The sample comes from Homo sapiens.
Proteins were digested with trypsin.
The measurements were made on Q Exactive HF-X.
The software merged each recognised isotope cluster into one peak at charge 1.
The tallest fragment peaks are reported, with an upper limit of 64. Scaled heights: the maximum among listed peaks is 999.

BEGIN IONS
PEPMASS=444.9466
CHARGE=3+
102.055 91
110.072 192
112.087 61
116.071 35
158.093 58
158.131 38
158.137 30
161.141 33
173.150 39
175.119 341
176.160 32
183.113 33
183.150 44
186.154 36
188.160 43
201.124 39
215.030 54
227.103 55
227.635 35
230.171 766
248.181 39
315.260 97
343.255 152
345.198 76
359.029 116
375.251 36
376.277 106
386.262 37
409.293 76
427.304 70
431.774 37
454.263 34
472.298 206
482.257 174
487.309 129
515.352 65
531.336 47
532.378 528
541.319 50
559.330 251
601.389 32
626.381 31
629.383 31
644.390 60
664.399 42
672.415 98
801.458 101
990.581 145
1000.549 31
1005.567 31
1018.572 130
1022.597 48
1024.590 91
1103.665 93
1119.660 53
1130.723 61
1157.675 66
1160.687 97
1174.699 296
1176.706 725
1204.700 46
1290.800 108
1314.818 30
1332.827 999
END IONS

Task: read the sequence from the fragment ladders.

Precursor m/z = 444.9466, charge = 3+, neutral mass = 1331.818 Da.

y series (read from the C-terminus; start 19.018, water plus a proton):
y1 175.119: +156.101 = R
y2 532.378: +357.259 = K(+229.16)
y 990.581: +458.203 = a gap (residues unknown)
Delta (MH+ - last y): 342.24 = L/I with the terminal +229.16

The b ladder begins at 1.007 (a proton) and is read from the N-terminus:
b1 343.255: +342.248 = L/I with the terminal +229.16
b2 472.298: +129.043 = E
b3 559.330: +87.032 = S
b4 672.415: +113.085 = L/I
b5 801.458: +129.043 = E
Going from the last b ion to the whole peptide (MH+ minus water): 513.36 = a gap that may be K(+229.16) + R (this step gives no order)

(tmt)-IESLEK(tmt)R matches; calculated mass 1331.818 Da. Caveat: nothing in these steps tells L from I.

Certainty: 0.99
Fragment matches: 175.119 -> y1, 532.378 -> y2, 990.581 -> y6, 343.255 -> b1, 472.298 -> b2, 559.330 -> b3, 672.415 -> b4, 801.458 -> b5, 158.093 -> y1-NH3, 515.352 -> y2-NH3, 644.390 -> y3-NH3, 541.319 -> b3-H2O, 315.260 -> a1, 531.336 -> a3, 1332.827 -> precursor, 102.055 -> immonium E, 112.087 -> immonium R-NH3, 230.171 -> tag ion